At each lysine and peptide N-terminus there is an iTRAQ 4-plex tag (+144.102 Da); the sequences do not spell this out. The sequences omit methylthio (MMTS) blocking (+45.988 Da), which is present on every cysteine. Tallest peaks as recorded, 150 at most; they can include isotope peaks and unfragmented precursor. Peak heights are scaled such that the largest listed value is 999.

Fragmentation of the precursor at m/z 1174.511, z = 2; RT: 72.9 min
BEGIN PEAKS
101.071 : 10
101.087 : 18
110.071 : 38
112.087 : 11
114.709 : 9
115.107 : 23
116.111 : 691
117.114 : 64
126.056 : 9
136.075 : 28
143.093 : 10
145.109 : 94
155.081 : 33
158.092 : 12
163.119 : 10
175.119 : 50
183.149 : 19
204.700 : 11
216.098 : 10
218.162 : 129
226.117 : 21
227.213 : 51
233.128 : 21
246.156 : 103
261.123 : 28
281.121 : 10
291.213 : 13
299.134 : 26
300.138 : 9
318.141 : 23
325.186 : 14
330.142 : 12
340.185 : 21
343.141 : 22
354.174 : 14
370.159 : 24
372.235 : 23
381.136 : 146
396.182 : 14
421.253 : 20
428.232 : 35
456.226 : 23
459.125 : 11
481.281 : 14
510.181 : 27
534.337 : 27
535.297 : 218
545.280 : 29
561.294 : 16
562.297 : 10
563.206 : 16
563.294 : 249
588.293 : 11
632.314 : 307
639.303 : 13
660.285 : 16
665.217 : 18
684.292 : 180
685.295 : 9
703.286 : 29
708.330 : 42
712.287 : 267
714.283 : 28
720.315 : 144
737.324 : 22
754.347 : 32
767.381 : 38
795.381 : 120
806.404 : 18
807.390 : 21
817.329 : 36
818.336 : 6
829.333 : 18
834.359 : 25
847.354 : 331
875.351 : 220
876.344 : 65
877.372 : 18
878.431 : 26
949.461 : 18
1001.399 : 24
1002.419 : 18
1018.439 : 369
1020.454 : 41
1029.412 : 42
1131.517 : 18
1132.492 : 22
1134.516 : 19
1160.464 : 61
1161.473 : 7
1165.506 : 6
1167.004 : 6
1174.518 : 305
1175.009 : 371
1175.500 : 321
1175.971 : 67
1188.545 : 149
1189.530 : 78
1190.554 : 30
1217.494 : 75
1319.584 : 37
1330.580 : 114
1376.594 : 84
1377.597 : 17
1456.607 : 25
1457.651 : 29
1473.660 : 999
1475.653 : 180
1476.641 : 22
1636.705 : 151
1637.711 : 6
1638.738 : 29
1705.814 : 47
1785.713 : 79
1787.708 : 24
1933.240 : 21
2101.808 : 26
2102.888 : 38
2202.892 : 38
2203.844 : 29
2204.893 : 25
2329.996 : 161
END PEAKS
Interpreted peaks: {"175.119": "y1", "381.136": "y3", "510.181": "y4", "720.315": "y6", "834.359": "y7", "1018.439": "y9", "1131.517": "y10", "1188.545": "y11", "1319.584": "y12", "660.285": "y12 2+", "1376.594": "y13", "1473.660": "y14", "737.324": "y14 2+", "1636.705": "y15", "1785.713": "y16", "2102.888": "y19", "246.156": "b1", "563.294": "b4", "712.287": "b5", "875.351": "b6", "1029.412": "b8", "1160.464": "b9", "1217.494": "b10", "1330.580": "b11", "158.092": "y1-NH3", "703.286": "y6-NH3", "817.329": "y7-NH3", "1001.399": "y9-NH3", "1456.607": "y14-NH3", "545.280": "b4-H2O", "218.162": "a1", "372.235": "a3", "535.297": "a4", "684.292": "a5", "847.354": "a6", "1165.506": "p-H2O 2+", "155.081": "internal-GP", "233.128": "internal-PY-CO", "261.123": "internal-PY", "281.121": "internal-PSN-H2O", "299.134": "internal-PSN", "318.141": "internal-GPY", "325.186": "internal-NPL", "340.185": "internal-PLE", "343.141": "internal-PGMG", "456.226": "internal-PGMGL", "112.087": "imm. R-NH3", "136.075": "imm. Y", "145.109": "intact tag", "115.107": "tag reporter", "116.111": "tag reporter", "117.114": "tag reporter", "300.138": "internal-PSN 13C", "685.295": "a5 13C", "818.336": "y7-NH3 13C", "1161.473": "b9 13C", "1377.597": "y13 13C", "1637.711": "y15 13C"}
Peptide matches:
1. TGPYCYPGMGLPSNPLEGCR - 99%
Modified residues: only the fixed ones; Calculated mass: 2347.0050 Da; Intensity explained: 64%; Cleavages seen: 14 of 19; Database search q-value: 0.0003; Measured neutral mass: 2347.007 Da

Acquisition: Species in the dataset: Triticum aestivum and Triticum turgidum subsp. durum. Sample conditions: material: wholemeal flour (grain); extract: total extractable protein (50% 1-propanol, Tris-HCl, DTT), tryptic peptides; itraq mix: control cultivar (114, 116) and ATI-silenced line (115, 117). The digestion used trypsin. Spectra from Q Exactive HF.